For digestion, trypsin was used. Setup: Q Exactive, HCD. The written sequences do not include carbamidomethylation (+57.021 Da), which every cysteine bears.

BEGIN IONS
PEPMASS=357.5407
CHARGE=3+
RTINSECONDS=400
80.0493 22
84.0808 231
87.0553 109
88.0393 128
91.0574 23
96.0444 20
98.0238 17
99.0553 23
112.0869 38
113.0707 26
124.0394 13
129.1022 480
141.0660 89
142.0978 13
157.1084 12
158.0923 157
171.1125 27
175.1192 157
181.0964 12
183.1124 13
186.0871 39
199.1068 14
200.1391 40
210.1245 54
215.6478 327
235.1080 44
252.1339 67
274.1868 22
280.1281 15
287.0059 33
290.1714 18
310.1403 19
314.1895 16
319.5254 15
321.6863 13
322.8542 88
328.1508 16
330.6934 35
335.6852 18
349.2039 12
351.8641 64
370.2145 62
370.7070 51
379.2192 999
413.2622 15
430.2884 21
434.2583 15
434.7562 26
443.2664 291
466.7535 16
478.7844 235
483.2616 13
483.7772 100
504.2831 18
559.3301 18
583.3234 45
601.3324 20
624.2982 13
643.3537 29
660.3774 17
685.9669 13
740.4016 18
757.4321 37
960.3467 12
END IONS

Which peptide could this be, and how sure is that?
NAKPTEVRR, 0.99

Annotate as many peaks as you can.
84.0808 → imm. K-NH3
87.0553 → a1
112.0869 → imm. R-NH3
157.1084 → y1-H2O
158.0923 → a2
171.1125 → int. PT-CO
175.1192 → y1
181.0964 → int. PT-H2O
186.0871 → b2
199.1068 → int. PT
200.1391 → int. AK
215.6478 → y3++
310.1403 → int. PTE-H2O
314.1895 → y2-NH3
319.5254 → y8+++
321.6863 → y5-H2O++
328.1508 → int. PTE
330.6934 → y5++
351.8641 → p-NH3+++
370.2145 → y6-H2O++
379.2192 → y6++
413.2622 → y3-NH3
430.2884 → y3
434.2583 → y7-H2O++
434.7562 → y7-NH3++
443.2664 → y7++
478.7844 → y8++
559.3301 → y4
583.3234 → int. PTEVR
624.2982 → b6-NH3
643.3537 → y5-NH3
660.3774 → y5
757.4321 → y6